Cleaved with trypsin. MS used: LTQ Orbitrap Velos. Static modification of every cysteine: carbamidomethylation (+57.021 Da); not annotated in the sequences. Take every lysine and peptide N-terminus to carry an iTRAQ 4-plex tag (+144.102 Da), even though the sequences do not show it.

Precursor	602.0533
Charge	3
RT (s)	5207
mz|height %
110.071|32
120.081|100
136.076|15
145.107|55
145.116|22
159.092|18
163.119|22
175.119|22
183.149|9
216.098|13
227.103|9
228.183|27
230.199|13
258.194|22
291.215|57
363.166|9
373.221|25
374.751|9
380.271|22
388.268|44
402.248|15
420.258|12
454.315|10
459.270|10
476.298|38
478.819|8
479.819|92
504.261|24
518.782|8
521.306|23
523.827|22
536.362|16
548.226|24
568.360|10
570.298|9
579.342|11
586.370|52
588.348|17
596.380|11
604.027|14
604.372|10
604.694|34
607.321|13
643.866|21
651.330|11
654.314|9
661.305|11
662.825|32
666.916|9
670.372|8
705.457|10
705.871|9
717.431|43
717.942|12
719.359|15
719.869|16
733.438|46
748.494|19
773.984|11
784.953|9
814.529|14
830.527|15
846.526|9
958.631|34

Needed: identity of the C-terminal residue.
Lysine (K)

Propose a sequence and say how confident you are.
LLTNFLPLKGQK (high)

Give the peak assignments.
Imm-F = 120.081, tag ion = 145.107, internal TN = 216.098, a1 = 230.199, b1 = 258.194, y1 = 291.215, internal TNF = 363.166, y4(2+) = 374.751, y2-NH3 = 402.248, b3-H2O = 454.315, y3-NH3 = 459.270, y3 = 476.298, y6(2+) = 479.819, y7(2+) = 536.362, b4-H2O = 568.360, b4 = 586.370, precursor-NH3(3+) = 596.380, y9(2+) = 666.916, b5 = 733.438, y4 = 748.494, y11(2+) = 773.984, b6 = 846.526, y6 = 958.631

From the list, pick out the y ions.
y1, y3, y4, y6, y7, y9 and y11.

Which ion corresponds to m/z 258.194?
m/z 258.194 = b1; the first residue (L), charge 1+.

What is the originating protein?
GTP-binding protein 10 (GTPBP10, A4D1E9), residues 127 to 138.

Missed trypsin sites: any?
1 left uncut: after K9.